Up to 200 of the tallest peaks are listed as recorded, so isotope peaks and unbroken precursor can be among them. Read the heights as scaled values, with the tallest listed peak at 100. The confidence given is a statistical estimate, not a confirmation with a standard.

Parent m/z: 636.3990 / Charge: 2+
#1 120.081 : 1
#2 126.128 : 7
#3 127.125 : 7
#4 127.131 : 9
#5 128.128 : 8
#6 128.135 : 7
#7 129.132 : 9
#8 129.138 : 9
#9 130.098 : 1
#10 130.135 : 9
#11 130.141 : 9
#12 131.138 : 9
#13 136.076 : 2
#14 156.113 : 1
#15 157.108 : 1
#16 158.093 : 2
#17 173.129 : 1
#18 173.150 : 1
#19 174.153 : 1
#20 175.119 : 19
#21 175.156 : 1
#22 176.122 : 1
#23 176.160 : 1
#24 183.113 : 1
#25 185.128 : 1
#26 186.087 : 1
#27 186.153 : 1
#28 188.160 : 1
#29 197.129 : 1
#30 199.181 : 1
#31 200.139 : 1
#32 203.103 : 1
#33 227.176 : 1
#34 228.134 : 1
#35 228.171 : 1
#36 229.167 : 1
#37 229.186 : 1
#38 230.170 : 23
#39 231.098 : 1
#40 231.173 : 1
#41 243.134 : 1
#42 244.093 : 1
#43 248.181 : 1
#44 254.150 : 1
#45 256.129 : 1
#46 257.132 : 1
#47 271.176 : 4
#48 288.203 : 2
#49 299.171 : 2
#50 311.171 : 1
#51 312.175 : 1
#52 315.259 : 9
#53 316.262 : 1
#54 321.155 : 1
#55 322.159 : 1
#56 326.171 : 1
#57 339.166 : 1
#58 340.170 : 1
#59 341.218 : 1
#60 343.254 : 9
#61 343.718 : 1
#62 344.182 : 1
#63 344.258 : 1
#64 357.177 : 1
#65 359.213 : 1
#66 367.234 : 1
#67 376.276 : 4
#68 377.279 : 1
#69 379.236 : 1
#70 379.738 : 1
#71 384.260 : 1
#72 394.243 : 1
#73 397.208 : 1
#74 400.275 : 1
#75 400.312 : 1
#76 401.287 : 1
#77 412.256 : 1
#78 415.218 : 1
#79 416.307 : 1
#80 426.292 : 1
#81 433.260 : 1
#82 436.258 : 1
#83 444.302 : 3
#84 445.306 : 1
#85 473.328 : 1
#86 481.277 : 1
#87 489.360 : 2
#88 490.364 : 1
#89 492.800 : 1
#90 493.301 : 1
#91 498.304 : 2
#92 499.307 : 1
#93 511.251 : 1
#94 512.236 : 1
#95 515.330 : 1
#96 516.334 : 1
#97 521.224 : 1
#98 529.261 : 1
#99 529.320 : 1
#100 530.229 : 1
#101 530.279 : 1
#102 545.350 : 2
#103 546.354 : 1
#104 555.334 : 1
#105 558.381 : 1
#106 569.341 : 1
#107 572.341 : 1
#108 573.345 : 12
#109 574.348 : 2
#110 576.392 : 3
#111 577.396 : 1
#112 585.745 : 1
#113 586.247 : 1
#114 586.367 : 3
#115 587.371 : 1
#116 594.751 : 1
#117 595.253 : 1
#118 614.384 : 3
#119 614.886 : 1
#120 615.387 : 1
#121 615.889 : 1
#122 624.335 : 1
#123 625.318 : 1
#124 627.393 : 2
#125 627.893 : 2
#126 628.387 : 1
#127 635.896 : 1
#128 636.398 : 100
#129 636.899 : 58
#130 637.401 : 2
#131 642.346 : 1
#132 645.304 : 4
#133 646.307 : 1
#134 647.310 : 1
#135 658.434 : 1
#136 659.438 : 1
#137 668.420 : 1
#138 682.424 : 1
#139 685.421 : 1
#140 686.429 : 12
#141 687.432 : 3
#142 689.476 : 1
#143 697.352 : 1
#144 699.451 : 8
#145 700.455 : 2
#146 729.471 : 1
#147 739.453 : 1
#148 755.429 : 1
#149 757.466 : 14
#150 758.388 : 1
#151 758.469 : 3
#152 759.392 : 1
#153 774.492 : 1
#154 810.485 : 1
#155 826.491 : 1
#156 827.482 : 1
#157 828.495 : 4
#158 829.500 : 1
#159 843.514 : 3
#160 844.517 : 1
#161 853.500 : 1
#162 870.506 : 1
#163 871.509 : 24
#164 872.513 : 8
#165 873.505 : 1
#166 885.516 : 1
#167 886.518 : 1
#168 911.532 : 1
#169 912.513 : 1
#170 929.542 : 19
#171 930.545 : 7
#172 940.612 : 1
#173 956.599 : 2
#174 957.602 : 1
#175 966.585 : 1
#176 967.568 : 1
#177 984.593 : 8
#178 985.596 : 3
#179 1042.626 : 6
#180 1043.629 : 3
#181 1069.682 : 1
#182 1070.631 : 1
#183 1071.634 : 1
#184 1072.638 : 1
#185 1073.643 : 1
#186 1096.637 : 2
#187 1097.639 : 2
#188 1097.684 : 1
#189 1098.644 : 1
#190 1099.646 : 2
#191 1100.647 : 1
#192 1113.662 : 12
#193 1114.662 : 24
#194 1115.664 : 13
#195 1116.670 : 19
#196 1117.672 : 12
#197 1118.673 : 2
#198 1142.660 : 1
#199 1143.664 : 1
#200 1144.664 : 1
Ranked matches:
1. [TMT6plex]-ITELANLLR	0.99
PTMs: a TMT 6/10/11-plex tag on the N-terminus | Monoisotopic mass: 1270.7812 Da | Cleavages seen: 8 of 8 | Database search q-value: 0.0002 | Organism: Drosophila melanogaster
Annotated peaks: p^2+ = 636.398, p^2+ iso1 = 636.899, b6 = 871.509, tag ion = 230.170, y1 = 175.119, y8 = 929.542, b5 = 757.466, b4 = 686.429, b3 = 573.345, tag reporter = 129.138, tag reporter = 130.135, tag reporter = 129.132, tag reporter = 131.138, a1 = 315.259, tag reporter = 127.131, b1 = 343.254, tag reporter = 130.141, y6 = 699.451, tag reporter = 128.128, b7 = 984.593, b6 iso1 = 872.513, tag reporter = 128.135, y8 iso1 = 930.545, tag reporter = 127.125, tag reporter = 126.128, y2-NH3 = 271.176, y7 = 828.495, b5 iso1 = 758.469, b7 iso1 = 985.596, b4 iso1 = 687.432, b2 = 444.302, y5 = 586.367, a6 = 843.514, y1-NH3 = 158.093, b3 iso1 = 574.348, p-H2O^2+ = 627.393, internal LAN = 299.171, y4-NH3 = 498.304, y6 iso1 = 700.455, p-H2O^2+ iso1 = 627.893, y2 = 288.203, p^2+ iso2 = 637.401, a3 = 545.350, a7 = 956.599, internal AN = 186.087, y3-NH3 = 384.260, y4 = 515.330, y3 = 401.287, y7 iso1 = 829.500, a4 = 658.434, tag ion iso1 = 231.173, internal TEL = 344.182, internal TE = 231.098, internal NL-CO = 200.139, b8 = 1097.684, internal LL-CO = 199.181, b1 iso1 = 344.258, internal LANL = 412.256, internal NL = 228.134, a1 iso1 = 316.262, internal TELA = 415.218, y1 iso1 = 176.122, a5 = 729.471, b3-H2O = 555.334, a7 iso1 = 957.602, a6 iso1 = 844.517, y8-H2O = 911.532, internal LL = 227.176, b6-H2O = 853.500, y1-H2O = 157.108, y5 iso1 = 587.371, y4-NH3 iso1 = 499.307, y7-H2O = 810.485, y8-NH3 = 912.513, b7-NH3 = 967.568, y4 iso1 = 516.334, b4-H2O = 668.420, internal NLL = 341.218, a2 = 416.307, y5-NH3 = 569.341, internal TEL-H2O = 326.171, internal LA = 185.128, y6-NH3 = 682.424, internal TE-CO = 203.103, b2 iso1 = 445.306, a4 iso1 = 659.438, b2-H2O = 426.292, b5-H2O = 739.453, a8 = 1069.682, internal EL = 243.134, a3 iso1 = 546.354, b7-H2O = 966.585

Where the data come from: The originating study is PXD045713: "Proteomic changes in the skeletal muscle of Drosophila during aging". Sampled organism(s): Drosophila melanogaster. Experimental condition: run type: fraction series; strain: w1118; material: thorax (skeletal muscle), male; mixed conditions: age 1 week and 8 weeks; fraction: 15. Proteins were subjected to digestion with trypsin. Which instrument and fragmentation? Orbitrap Fusion and HCD.